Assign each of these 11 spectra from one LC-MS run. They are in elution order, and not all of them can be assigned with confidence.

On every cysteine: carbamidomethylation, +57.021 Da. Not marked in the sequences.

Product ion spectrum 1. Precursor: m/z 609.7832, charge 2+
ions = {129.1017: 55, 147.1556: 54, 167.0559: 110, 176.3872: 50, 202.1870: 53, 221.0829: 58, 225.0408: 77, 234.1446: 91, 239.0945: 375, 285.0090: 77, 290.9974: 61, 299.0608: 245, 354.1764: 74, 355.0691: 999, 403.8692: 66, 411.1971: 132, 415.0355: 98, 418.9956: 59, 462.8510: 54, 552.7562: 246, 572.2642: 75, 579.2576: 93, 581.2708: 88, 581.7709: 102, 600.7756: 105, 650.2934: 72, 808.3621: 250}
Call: (-17.03)-QGK(+114.04)GTADETSK
Reliability: 90%
Ion assignments:
ion	m/z
y8	808.3621
b3	411.1971
precursor-H2O^2	600.7756
y5	579.2576
y2	234.1446
y6	650.2934
y1-H2O	129.1017

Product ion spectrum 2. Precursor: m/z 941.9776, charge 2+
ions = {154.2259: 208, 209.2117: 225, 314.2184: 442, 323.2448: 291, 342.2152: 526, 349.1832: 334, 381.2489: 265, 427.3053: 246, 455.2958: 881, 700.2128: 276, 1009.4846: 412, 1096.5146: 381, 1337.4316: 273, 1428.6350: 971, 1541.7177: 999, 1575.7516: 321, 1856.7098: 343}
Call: K(+114.04)VLGSSTSATNSTSVSSR
Reliability: 90%
Ion assignments:
ion	m/z
y16	1541.7177
y15	1428.6350
b3	455.2958
b2	342.2152
a2	314.2184
y10	1009.4846
y11	1096.5146
y3	349.1832
a3	427.3053

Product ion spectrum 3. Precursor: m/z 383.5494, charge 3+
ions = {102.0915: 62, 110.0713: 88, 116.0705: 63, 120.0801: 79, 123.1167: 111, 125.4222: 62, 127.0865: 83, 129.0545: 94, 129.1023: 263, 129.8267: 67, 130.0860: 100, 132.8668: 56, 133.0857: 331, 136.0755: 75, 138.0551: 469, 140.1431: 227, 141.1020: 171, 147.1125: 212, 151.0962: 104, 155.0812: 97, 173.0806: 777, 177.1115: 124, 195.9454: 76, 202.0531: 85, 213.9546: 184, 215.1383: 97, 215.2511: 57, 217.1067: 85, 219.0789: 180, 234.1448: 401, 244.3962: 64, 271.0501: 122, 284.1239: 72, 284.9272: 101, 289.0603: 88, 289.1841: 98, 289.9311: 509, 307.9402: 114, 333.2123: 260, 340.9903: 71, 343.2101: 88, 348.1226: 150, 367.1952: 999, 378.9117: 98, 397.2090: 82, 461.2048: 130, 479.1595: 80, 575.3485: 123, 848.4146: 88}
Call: AM(+15.99)ELLK(+114.04)VSK
Reliability: 99%
Ion assignments:
ion	m/z
y2	234.1448
y1-H2O	129.1023
y3	333.2123
y1	147.1125
b2	219.0789
b3	348.1226
b4	461.2048
y4	575.3485
y1-NH3	130.0860
b2-CH4SO	155.0812
b4-CH4SO	397.2090
b3-CH4SO	284.1239

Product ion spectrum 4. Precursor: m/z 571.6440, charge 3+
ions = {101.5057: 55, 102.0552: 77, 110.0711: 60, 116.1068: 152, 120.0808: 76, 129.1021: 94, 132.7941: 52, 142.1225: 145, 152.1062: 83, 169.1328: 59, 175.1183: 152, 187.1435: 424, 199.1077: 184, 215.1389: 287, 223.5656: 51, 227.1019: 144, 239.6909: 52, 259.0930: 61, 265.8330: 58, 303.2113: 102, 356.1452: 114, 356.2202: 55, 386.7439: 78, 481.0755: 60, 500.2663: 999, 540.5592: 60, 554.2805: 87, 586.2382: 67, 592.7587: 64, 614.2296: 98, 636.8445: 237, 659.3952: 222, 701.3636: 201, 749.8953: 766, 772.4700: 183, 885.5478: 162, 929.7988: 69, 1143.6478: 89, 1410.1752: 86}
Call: LTPEEEEILNK(+114.04)KR
Reliability: 90%
Lower-ranked matches: LTPEEEEILNKK(+114.04)R - 5%
Ion assignments, taking the likeliest candidate:
ion	m/z
y11^3	500.2663
y11^2	749.8953
a2	187.1435
b2	215.1389
y9^2	636.8445
y4	659.3952
y10^2	701.3636
internal TP	199.1077
y5	772.4700
y6	885.5478
y1	175.1183
internal PE	227.1019
internal PEE	356.1452
y2	303.2113
internal PEEEE	614.2296
y8	1143.6478
y5^2	386.7439
imm(E)	102.0552
internal EE	259.0930

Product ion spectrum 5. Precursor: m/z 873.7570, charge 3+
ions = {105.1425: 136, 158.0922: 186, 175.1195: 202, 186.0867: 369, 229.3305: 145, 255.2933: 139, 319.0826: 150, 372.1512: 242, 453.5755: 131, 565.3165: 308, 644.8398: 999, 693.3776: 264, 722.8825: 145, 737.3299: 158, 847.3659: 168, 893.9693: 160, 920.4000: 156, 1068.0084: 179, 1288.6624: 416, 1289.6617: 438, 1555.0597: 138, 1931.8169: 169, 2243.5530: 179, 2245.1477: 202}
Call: NAGEIGEM(+15.99)K(+114.04)DGVPEGAQLQGPVHR
Reliability: 90%
Ion assignments:
ion	m/z
y12^2	644.8398
y12 isotope	1289.6617
y12	1288.6624
b2	186.0867
y5	565.3165
y6	693.3776
b4	372.1512
y1	175.1195
a2	158.0922
y19^2	1068.0084
y14^2	722.8825

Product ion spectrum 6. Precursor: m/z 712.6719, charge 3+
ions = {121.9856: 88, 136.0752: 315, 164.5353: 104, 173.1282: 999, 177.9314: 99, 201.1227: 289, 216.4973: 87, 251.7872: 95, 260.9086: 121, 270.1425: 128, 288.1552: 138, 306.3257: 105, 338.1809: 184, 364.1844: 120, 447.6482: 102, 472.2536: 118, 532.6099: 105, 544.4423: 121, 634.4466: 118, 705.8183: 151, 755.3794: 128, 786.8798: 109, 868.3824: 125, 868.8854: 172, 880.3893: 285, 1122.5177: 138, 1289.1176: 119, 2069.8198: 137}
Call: SISLYYTGEK(+114.04)GQNQDYR
Reliability: 90%
Ion assignments:
ion	m/z
a2	173.1282
imm(Y)	136.0752
b2	201.1227
y7	880.3893
y2	338.1809
y13^2 isotope	868.8854
y8	1122.5177
b3	288.1552
b3-H2O	270.1425
y13^2	868.3824
internal SLY	364.1844

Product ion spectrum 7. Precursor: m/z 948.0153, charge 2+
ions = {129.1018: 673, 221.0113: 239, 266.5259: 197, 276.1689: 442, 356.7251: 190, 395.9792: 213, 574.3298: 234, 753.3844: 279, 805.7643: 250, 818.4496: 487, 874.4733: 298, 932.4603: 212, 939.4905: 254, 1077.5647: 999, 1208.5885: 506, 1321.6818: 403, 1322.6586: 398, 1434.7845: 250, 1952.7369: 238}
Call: FKGQILMPNIGYGSNKK
Reliability: 90%
Ion assignments:
ion	m/z
y10	1077.5647
y1-H2O	129.1018
y11	1208.5885
b7	818.4496
b2	276.1689
y12	1321.6818
y16^2	874.4733
y7	753.3844
precursor-NH3^2	939.4905
b5	574.3298

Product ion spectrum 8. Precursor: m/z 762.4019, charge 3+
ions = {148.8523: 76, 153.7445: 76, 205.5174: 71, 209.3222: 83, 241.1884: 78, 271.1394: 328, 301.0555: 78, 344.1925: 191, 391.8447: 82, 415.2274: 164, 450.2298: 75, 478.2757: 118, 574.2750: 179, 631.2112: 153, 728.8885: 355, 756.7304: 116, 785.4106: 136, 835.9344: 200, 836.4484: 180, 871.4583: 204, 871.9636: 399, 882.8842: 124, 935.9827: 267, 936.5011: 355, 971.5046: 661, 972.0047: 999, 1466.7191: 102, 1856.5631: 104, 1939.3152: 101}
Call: TK(+114.04)AEATIPLVPGRDEDFVGR
Reliability: 90%
Ion assignments:
ion	m/z
y18^2 isotope	972.0047
y18^2	971.5046
y16^2 isotope	871.9636
y13^2	728.8885
y17^2	935.9827
y16^2	871.4583
y15^2	835.9344
b2	344.1925
y10^2	574.2750
b3	415.2274
y14^2	785.4106
y4	478.2757
precursor-NH3^3	756.7304

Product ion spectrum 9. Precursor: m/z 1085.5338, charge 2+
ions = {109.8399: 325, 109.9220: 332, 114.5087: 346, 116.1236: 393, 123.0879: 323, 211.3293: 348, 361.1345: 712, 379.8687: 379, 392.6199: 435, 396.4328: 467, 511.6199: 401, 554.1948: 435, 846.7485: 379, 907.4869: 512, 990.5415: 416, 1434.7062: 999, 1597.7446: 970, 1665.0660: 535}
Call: SSGEIVYCGQVFEK(+114.04)SPLR
Reliability: 60%
Lower-ranked matches: something unlisted - 40%
Ion assignments:
ion	m/z
y11	1434.7062
b4	361.1345
y7	990.5415

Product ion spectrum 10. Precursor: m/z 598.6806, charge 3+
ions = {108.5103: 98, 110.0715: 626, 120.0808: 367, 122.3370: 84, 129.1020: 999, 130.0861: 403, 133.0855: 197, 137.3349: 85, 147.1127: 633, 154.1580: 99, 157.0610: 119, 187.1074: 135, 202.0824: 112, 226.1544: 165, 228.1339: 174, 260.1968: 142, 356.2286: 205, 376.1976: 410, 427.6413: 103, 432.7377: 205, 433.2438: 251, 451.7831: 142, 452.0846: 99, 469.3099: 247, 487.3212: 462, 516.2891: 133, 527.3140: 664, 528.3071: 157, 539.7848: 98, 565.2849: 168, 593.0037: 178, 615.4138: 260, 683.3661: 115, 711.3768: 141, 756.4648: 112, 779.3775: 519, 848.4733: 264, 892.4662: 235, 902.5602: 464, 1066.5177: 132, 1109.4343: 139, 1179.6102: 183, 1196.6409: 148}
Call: VDFRNFLSSLKGGLLK
Reliability: 99%
Ion assignments:
ion	m/z
y1-H2O	129.1020
y14^3	527.3140
y1	147.1127
b6	779.3775
y9	902.5602
y5	487.3212
y1-NH3	130.0861
imm(F)	120.0808
y6	615.4138
b7	892.4662
internal LKGG	356.2286
b10	1179.6102
precursor-NH3^3	593.0037
internal GGL	228.1339
internal FRNF	565.2849
y2	260.1968
y9^2	451.7831
b13^2	711.3768
a2	187.1074
b9	1066.5177

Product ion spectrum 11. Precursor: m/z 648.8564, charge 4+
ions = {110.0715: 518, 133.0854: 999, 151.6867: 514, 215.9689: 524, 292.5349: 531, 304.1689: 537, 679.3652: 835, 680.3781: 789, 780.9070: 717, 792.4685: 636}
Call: HVLDTLIQLAK(+114.04)VFPSHFTQQR
Reliability: 60%
Lower-ranked matches: something unlisted - 40%
Ion assignments:
ion	m/z
b6	679.3652
b7	792.4685
imm(H)	110.0715

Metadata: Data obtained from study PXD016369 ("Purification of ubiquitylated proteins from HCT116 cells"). This sample is of Homo sapiens origin. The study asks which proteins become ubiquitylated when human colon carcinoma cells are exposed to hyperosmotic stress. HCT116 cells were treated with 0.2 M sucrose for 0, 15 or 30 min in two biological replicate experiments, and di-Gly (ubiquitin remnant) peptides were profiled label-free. Conditions of this sample: strain: HCT116; material: cells; health: colon carcinoma; treatment: untreated; dose: 0 M; time: 0 min; extract: di-Gly peptide enrichment of TUBE-captured ubiquitylated proteins. Peptides were produced with trypsin as the protease. These spectra were measured on Q Exactive.